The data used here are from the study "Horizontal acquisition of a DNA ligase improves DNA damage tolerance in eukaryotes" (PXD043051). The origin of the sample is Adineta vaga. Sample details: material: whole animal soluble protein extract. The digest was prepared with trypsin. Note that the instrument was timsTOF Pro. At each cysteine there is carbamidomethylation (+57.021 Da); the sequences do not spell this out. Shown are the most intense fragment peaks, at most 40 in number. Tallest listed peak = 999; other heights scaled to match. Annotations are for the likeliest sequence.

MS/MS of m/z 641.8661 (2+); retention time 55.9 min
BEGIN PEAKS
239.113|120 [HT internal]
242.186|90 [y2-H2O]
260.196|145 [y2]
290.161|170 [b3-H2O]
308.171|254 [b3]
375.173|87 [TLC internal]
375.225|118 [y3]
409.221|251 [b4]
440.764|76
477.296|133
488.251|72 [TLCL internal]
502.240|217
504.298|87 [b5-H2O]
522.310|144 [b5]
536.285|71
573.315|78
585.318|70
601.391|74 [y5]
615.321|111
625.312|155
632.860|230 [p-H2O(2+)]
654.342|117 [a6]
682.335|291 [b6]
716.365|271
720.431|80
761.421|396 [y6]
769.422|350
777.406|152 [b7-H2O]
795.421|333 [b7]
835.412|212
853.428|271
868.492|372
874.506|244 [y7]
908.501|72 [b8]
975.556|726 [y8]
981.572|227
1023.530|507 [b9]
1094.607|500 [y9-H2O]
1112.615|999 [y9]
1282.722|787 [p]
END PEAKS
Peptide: GLHTLCLLDIK (confidence 99%)
PTMs: only the fixed ones | Elemental formula: C57H99N15O16S | Matched intensity: 72% | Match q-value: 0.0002 | Residues whose order the peaks leave open: G1-L2, I10-K11